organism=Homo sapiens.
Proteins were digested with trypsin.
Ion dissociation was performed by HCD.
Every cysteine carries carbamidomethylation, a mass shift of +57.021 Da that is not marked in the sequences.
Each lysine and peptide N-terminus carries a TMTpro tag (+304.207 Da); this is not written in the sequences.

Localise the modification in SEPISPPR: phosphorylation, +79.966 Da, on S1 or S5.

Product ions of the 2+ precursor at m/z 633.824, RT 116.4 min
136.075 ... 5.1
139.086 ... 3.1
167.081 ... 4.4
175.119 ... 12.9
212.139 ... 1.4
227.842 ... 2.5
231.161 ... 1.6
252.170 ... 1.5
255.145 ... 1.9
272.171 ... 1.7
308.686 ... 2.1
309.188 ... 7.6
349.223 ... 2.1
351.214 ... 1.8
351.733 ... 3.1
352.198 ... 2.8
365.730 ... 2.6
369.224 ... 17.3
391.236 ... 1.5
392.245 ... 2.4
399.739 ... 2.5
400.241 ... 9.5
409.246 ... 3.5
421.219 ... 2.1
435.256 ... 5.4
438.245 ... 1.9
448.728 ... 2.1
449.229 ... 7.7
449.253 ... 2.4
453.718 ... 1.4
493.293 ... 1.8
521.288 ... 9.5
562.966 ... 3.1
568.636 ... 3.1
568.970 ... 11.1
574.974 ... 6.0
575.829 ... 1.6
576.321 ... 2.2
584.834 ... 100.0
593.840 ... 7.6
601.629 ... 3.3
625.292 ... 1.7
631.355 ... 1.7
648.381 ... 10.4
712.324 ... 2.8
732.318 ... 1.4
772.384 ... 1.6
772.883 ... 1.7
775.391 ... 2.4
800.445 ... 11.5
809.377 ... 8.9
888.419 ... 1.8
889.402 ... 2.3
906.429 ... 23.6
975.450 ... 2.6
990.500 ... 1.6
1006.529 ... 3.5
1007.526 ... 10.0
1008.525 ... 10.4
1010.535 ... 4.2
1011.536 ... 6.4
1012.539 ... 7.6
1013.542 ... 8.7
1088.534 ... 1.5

The site that agrees with b1 at 392.245 and b2 at 521.288 is S5 and not S1. Modified at S5: SEPIS[Phospho]PPR.

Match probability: 0.99
Peak identities: y1 (175.12) | y2 (272.17) | y3 (369.22) | b1 (392.25) | b2 (521.29) | y2-NH3 (255.15) | y3-H2O (351.21) | y3-NH3 (352.20) | y4-H3PO4 (438.25) | y6-H3PO4 (648.38) | b5-H3PO4 (800.45) | a2 (493.29) | prec-H3PO4^2 (584.83)